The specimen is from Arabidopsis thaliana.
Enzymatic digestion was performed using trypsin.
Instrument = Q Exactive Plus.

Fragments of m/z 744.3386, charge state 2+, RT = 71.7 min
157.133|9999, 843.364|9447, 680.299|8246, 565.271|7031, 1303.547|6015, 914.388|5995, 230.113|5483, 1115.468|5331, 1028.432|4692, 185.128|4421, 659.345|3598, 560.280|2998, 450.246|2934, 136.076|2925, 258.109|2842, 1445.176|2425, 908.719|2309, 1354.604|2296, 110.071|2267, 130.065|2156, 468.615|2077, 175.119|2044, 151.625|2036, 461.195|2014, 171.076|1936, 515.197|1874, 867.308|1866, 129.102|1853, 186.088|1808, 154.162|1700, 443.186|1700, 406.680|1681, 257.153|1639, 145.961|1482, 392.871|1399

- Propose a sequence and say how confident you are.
  AISTSNAYN[+0.9840]DQFR (very high, 99%)

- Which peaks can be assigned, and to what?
  157.133 a2
843.364 y6
680.299 y5
565.271 y4
1303.547 y11
914.388 y7
1115.468 y9
1028.432 y8
185.128 b2
450.246 y3
136.076 imm. Y
175.119 y1
186.088 int NA

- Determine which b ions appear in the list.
  b2.

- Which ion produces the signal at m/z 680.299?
  Ion y5 is the peak at m/z 680.299: the last 5 residues (NDQFR), charge 1+.

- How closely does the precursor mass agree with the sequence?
  The expected m/z is 744.3417, making the error -4.2 ppm.

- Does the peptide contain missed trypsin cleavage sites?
  Zero.